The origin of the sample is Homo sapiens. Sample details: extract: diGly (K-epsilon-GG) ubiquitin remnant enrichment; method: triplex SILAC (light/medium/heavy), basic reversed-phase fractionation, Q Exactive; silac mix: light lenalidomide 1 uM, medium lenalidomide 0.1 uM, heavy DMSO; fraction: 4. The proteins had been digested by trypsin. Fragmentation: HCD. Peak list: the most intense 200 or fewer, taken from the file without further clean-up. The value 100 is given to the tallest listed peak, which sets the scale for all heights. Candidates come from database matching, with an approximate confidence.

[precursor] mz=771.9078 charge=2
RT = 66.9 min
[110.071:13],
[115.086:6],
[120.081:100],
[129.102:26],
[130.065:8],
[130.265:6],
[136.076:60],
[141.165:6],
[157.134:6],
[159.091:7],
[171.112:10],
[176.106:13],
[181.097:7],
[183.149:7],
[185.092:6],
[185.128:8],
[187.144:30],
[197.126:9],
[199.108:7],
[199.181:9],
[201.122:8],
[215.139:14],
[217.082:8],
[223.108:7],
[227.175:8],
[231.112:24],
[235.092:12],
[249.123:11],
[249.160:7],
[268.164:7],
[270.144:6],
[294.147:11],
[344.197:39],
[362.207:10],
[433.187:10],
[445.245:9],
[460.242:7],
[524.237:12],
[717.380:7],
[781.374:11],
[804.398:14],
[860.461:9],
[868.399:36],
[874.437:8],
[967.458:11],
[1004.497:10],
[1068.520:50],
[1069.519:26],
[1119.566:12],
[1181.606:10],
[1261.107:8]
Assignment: FTLLTVSSGITEM(+15.99)K (almost certain, 99%)
Modifications: oxidation on M13
Precursor mass error: -0.0 ppm
Backbone bonds with an ion: 7 of 13
Protein's organism: Homo sapiens
Observed mass: 1541.801 Da
Interpreted peaks: imm F 120.081 | y1-H2O 129.102 | int. GI 171.112 | int. TL-CO 187.144 | int. TL-H2O 197.126 | int. LL-CO 199.181 | int. TV 201.122 | int. TL 215.139 | int. LL 227.175 | b2-H2O 231.112 | b2 249.123 | y2 294.147 | b3-H2O 344.197 | b3 362.207 | y4-CH4SO 460.242 | y4 524.237 | y7-CH4SO 717.380 | y7 781.374 | y8 868.399 | y10 1068.520 | y10 iso1 1069.519 | y11 1181.606